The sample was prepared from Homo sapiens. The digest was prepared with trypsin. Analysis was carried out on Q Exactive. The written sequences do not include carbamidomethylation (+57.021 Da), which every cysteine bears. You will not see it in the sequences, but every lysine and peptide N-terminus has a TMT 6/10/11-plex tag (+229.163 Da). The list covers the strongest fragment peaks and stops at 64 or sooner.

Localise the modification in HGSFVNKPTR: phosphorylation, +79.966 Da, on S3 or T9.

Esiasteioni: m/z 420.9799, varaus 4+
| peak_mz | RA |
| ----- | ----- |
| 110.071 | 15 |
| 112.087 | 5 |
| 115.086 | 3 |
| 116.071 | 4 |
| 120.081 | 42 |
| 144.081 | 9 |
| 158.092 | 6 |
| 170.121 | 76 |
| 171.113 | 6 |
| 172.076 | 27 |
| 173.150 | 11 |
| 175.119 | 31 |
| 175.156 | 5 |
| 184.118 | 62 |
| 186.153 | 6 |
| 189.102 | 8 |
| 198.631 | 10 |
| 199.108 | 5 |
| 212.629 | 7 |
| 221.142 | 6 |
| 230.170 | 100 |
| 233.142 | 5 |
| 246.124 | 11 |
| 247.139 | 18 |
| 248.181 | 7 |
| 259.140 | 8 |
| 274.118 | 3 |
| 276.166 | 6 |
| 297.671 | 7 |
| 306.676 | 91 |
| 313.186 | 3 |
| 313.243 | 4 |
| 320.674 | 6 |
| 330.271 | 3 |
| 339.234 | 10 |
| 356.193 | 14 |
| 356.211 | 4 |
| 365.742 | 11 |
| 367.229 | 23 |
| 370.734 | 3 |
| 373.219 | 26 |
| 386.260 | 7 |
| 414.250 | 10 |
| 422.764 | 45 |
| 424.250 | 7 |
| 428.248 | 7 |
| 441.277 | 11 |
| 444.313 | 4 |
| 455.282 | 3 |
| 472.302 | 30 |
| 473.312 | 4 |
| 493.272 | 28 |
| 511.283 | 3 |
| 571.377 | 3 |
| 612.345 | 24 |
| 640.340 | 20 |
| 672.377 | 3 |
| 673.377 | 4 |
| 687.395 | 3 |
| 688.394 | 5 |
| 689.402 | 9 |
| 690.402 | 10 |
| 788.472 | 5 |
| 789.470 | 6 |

The site turns out to be S3: HGS[Phospho]FVNKPTR. The observation of y3 at 373.219, y5^2+ at 422.764 and y6^2+ at 472.302 is consistent with S3 and inconsistent with T9.

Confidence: firm
Ion assignments: imm. H = 110.07, imm. R-NH3 = 112.09, imm. F = 120.08, y1-NH3 = 158.09, internal PT-CO = 171.11, y1 = 175.12, b1^2+ = 184.12, internal PT = 199.11, b2^2+ = 212.63, intact tag = 230.17, b3-H3PO4^2+ = 247.14, y2-NH3 = 259.14, y2 = 276.17, b4-H3PO4^2+ = 320.67, a1 = 339.23, y3-NH3 = 356.19, y4^2+ = 365.74, b1 = 367.23, y3 = 373.22, y5-NH3^2+ = 414.25, y5^2+ = 422.76, b2 = 424.25, y6^2+ = 472.30, b3-H3PO4 = 493.27, internal VNK = 571.38, b4-H3PO4 = 640.34